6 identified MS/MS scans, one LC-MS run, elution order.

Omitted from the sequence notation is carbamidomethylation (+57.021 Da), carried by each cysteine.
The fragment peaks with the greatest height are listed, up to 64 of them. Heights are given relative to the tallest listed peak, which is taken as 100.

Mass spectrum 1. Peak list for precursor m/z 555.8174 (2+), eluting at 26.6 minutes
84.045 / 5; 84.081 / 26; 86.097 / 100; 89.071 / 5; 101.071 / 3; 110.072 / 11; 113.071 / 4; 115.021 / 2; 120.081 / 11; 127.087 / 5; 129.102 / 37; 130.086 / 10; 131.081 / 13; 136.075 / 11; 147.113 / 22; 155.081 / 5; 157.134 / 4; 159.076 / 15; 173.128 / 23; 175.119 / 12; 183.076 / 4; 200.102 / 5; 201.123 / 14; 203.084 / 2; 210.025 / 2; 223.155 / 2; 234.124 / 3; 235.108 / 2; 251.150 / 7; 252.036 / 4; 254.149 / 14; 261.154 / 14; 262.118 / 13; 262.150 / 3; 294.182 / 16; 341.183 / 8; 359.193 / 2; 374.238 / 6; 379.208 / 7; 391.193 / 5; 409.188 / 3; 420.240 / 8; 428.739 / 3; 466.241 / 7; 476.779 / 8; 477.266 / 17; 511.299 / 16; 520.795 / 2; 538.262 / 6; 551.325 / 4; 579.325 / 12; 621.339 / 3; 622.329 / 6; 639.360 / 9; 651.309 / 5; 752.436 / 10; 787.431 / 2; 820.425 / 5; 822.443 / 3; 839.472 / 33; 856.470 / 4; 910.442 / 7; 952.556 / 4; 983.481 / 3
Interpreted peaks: 147.113 y1 +K; 261.154 y2 +N; 374.238 y3 +I; 511.299 y4 +H; 639.360 y5 +Q; 752.436 y6 +L; 839.472 y7 +S; 420.240 y7(2+); 952.556 y8 +L; 476.779 y8(2+); 159.076 b2 +AS; 359.193 b4 +LS; 129.102 y1-H2O; 130.086 y1-NH3; 622.329 y5-NH3; 822.443 y7-NH3; 254.149 b3-H2O; 341.183 b4-H2O; 131.081 a2; 173.128 SL-CO internal; 201.123 SL internal; 223.155 HI-CO internal; 251.150 HI internal; 379.208 LQH internal; 466.241 SLQH internal; 84.045 immonium Q-NH3; 84.081 immonium K-NH3; 86.097 immonium L/I; 101.071 immonium Q; 110.072 immonium H
Best hit: ASLSLQHINK
Probability correct: 0.99
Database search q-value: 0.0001

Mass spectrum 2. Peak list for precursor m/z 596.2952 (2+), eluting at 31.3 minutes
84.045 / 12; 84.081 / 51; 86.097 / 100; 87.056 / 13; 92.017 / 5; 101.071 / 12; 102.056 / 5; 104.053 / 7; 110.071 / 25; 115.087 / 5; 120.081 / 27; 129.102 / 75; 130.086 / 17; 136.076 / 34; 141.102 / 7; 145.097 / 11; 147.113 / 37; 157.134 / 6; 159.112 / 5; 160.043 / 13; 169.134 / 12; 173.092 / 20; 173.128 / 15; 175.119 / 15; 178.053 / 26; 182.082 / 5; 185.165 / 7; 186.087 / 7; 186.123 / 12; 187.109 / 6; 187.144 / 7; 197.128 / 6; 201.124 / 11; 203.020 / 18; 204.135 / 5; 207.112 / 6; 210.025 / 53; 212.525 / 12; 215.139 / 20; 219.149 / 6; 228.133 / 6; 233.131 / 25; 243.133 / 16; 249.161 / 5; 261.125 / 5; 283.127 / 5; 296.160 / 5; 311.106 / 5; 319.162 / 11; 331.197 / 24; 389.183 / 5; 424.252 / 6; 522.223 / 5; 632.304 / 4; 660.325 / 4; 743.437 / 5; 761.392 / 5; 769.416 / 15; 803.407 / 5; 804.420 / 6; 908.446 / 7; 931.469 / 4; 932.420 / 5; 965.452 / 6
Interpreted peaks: 147.113 y1 +K; 331.197 y3 +PS; 803.407 y7; 931.469 y8 +Q; 261.125 b2 +M[+15.9949]L; 389.183 b3 +Q; 129.102 y1-H2O; 130.086 y1-NH3; 197.128 b2-CH4SO; 233.131 a2; 84.045 immonium Q-NH3; 84.081 immonium K-NH3; 86.097 immonium L/I; 87.056 immonium N; 101.071 immonium Q; 104.053 immonium M
Best hit: M[+15.9949]LQNVQMPSK
Probability correct: 0.90
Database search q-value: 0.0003

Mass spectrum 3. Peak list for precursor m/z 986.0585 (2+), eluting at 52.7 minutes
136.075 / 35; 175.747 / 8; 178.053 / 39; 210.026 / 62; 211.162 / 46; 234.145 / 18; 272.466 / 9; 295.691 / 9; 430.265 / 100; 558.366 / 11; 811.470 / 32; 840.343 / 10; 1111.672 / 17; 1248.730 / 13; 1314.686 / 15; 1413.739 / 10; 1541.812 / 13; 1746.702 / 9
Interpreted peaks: 234.145 y2 +SK; 430.265 y4 +PV; 558.366 y5 +K; 1111.672 y10; 1248.730 y11 +H; 811.470 y14(2+) +PIY; 1314.686 b11; 1413.739 b12 +V; 136.075 immonium Y
Best hit: VSYPIYHINNIVKPVSK
Probability correct: 0.90
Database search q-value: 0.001

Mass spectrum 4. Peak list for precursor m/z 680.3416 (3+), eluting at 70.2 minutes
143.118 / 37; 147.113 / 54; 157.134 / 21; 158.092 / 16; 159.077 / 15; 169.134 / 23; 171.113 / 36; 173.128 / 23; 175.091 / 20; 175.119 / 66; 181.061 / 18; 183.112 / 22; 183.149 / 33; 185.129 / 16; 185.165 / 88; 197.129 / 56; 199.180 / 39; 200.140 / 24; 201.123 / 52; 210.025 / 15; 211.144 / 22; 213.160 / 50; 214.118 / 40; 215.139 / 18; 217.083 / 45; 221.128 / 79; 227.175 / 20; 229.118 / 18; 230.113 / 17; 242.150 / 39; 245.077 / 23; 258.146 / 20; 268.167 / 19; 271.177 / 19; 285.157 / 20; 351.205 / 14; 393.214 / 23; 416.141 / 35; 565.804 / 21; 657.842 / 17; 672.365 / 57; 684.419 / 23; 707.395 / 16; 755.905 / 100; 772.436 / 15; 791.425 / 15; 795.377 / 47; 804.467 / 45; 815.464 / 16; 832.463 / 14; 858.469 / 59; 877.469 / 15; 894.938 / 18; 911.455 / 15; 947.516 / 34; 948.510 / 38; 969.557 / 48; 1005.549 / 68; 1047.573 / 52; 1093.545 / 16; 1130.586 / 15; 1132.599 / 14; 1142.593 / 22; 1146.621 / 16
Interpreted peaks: 175.119 y1 +R; 672.365 y6; 858.469 y8 +SV; 1142.593 y10 +HF; 657.842 y12(2+) +AT; 755.905 y14(2+) +PV; 245.077 b2 +DE; 416.141 b4 +NG; 158.092 y1-NH3; 271.177 y2-NH3; 217.083 a2; 268.167 GLP internal; 285.157 NGL internal
Best hit: DENGLPVATHFSVPTEGLR
Probability correct: 0.90
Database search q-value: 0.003

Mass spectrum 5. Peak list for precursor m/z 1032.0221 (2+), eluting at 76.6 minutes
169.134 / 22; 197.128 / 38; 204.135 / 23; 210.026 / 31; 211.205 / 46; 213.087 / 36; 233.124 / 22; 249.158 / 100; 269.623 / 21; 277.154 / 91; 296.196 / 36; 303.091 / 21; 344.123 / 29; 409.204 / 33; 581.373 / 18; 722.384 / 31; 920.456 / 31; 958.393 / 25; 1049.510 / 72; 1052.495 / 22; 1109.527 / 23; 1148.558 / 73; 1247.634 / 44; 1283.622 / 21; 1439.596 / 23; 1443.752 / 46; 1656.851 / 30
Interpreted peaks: 204.135 y2 +GK; 920.456 y9; 1049.510 y10 +E; 1148.558 y11 +V; 1247.634 y12 +V; 1443.752 y14 +PV; 722.384 y14(2+); 277.154 b2 +LY; 249.158 a2; 169.134 PV-CO internal; 197.128 PV internal; 213.087 PD internal; 296.196 PVV internal; 344.123 MPD internal; 409.204 PDPV internal
Best hit: LYMPDPVVVEDQSITTAGK
Probability correct: 0.90
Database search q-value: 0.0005

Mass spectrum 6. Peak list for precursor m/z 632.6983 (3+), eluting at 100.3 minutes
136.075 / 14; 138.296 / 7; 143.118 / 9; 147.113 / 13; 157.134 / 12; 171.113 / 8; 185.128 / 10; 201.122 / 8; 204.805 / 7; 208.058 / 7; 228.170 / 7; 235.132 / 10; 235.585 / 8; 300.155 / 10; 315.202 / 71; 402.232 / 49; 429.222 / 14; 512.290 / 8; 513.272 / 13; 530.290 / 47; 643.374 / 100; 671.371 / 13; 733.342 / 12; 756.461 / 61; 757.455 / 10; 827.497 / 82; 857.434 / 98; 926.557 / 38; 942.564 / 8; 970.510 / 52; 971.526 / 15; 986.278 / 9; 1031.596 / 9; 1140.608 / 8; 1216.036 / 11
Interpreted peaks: 147.113 y1 +K; 315.202 y3 +PA; 402.232 y4 +S; 530.290 y5 +Q; 643.374 y6 +L; 756.461 y7 +L; 827.497 y8 +A; 926.557 y9 +V; 671.371 b6; 857.434 b8 +AD; 429.222 b8(2+); 970.510 b9 +I; 1140.608 b11 +VA; 201.122 y2-NH3; 513.272 y5-NH3; 143.118 VA-CO internal; 157.134 IA-CO internal; 171.113 VA internal; 185.128 IA internal; 300.155 IAD internal
Best hit: SKNEVIADIVALLQSPAK
Probability correct: 0.99
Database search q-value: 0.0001

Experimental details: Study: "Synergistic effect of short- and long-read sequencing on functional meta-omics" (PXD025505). Cleaved with trypsin. Measured on Q Exactive HF.